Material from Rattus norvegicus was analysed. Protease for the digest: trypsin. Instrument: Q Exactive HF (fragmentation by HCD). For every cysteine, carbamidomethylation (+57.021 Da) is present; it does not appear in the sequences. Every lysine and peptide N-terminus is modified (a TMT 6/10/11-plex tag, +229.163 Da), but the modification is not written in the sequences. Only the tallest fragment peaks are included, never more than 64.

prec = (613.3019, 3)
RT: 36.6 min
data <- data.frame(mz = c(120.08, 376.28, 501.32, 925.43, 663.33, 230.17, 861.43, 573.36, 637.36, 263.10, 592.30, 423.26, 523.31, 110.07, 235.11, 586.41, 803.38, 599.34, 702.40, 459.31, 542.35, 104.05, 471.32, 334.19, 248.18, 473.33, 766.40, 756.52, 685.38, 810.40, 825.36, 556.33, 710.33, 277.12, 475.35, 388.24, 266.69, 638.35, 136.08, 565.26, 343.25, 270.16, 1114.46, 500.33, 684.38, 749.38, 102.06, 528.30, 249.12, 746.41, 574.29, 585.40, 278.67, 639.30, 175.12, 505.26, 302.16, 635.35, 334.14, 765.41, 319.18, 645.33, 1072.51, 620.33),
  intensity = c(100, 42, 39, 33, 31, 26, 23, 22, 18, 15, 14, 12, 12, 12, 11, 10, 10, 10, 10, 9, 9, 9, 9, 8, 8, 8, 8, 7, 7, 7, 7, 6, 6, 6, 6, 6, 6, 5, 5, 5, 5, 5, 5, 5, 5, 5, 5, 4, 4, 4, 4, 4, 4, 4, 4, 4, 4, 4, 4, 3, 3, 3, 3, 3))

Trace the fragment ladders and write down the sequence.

Charge 3+ and m/z 613.3019 put the neutral mass of the precursor at 1836.884 Da.

Stepping through the y ions from the C-terminus, beginning from water plus a proton (19.018):
y1 376.28: +357.26 = K(+229.16)
y2 523.31: +147.03 = M(+15.99)
y3 637.36: +114.05 = N
y4 766.40: +129.04 = E
Taking the last y ion from MH+ leaves 1071.49 = an unassigned stretch

In the b series, reading runs from the N-terminus and begins at a proton (1.007):
b 592.30: +591.29 = an unassigned stretch
b 663.33: +71.03 = A
b 810.40: +147.07 = F
b 925.43: +115.03 = D
b 1072.51: +147.08 = F

Putting the steps together: {591.29}AFDFENM(+15.99)K. This is not a full sequence.

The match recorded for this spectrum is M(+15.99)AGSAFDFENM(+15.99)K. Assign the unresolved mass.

(+229.16)-M(+15.99)AGS accounts for the 591.29 gap (calc. 591.289).
The peptide's calculated mass is 1836.879 Da.

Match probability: 99%
Ions assigned: y1 = 376.28, y2 = 523.31, y3 = 637.36, y3++ = 319.18, y4 = 766.40, b4 = 592.30, b5 = 663.33, b6 = 810.40, b7 = 925.43, b8 = 1072.51, y2-CH4SO = 459.31, y3-CH4SO = 573.36, y3-NH3 = 620.33, y4-CH4SO = 702.40, y4-NH3 = 749.38, b4-CH4SO = 528.30, b4-H2O = 574.29, b5-CH4SO = 599.34, b5-H2O = 645.33, b6-CH4SO = 746.41, b7-CH4SO = 861.43, int(FD-CO) = 235.11, int(FE-CO) = 249.12, int(FD) = 263.10, int(FE) = 277.12, int(AFD) = 334.14, immonium E = 102.06, immonium M = 104.05, immonium F = 120.08, whole tag = 230.17